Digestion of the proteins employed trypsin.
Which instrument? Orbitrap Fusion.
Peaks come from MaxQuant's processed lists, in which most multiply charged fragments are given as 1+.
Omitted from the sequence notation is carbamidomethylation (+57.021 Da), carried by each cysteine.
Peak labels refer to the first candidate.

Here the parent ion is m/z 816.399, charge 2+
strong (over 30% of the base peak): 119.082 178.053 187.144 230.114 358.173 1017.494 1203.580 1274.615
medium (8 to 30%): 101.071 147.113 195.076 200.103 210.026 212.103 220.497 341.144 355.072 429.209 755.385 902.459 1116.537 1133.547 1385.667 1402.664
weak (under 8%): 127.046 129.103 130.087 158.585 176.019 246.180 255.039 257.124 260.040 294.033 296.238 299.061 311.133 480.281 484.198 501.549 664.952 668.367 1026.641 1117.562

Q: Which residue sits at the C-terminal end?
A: Lysine, i.e. K.

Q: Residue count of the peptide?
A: Residues: 15.

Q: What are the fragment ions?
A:
147.113: y1
246.180: y2
480.281: y4
668.367: y6
755.385: y7
902.459: y8
1017.494: y9
1116.537: y10
1203.580: y11
1274.615: y12
1402.664: y13
230.114: b2
358.173: b3
429.209: b4
129.103: y1-H2O
130.087: y1-NH3
1385.667: y13-NH3
212.103: b2-H2O
341.144: b3-NH3
200.103: internal-QA
257.124: internal-QQ
101.071: imm Q

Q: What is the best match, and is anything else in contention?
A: TQQASVDFSSTSFVK
Confidence: 99%

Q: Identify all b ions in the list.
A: b2, b3 and b4.

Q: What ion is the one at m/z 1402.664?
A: You are looking at y13 at m/z 1402.664, which corresponds to the last 13 residues (QASVDFSSTSFVK), charge 1+.

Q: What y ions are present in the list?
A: y1, y2, y4, y6, y7, y8, y9, y10, y11, y12 and y13.

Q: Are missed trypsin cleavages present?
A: No missed cleavages.